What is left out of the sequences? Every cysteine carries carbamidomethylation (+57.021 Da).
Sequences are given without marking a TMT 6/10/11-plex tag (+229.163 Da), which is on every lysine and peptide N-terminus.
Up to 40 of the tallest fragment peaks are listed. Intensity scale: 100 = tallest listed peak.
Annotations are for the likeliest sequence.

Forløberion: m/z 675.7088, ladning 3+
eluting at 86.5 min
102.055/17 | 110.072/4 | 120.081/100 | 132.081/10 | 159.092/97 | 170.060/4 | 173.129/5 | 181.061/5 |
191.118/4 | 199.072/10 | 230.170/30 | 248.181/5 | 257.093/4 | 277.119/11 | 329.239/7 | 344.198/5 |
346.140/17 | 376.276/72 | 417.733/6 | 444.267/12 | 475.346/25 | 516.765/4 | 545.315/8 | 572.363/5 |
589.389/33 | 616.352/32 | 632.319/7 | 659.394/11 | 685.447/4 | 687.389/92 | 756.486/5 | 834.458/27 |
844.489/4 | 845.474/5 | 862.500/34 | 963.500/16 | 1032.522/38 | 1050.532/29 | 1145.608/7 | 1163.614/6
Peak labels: 120.081 -> Imm-F, 159.092 -> Imm-W, 687.389 -> b5, 376.276 -> y1, 1032.522 -> b8-H2O, 862.500 -> y5, 589.389 -> y3, 616.352 -> b4, 230.170 -> cleaved tag, 1050.532 -> b8, 834.458 -> b6, 475.346 -> y2, 102.055 -> Imm-E, 963.500 -> b7, 444.267 -> b2, 277.119 -> internal FE, 659.394 -> y4-NH3, 545.315 -> b3, 1145.608 -> b9-H2O, 329.239 -> b1, 1163.614 -> b9, 572.363 -> y3-NH3, 845.474 -> y5-NH3, 844.489 -> y5-H2O
ID: VDTAAFESIWSNVK
Est. probability: 0.99
PTMs: only the fixed ones | Theoretical neutral mass: 2024.0984 Da | Precursor error: +3.0 ppm | Intensity explained: 88% | Bond coverage: 12 of 13 | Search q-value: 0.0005 | Protein: Glucosidase 2 subunit beta (PRKCSH, I3IZ89) | Species: Oreochromis niloticus | Measured neutral mass: 2024.105 Da

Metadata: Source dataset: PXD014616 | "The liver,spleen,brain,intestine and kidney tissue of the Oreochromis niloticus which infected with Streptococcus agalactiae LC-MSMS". Species sampled: Oreochromis niloticus niloticus. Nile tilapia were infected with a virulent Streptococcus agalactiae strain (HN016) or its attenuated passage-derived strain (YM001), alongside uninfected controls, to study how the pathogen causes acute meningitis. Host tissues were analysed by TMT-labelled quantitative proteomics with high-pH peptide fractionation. Recorded for this sample: fraction: 5. Protease: trypsin. For these measurements the instrument was Q Exactive and fragmentation was done by HCD.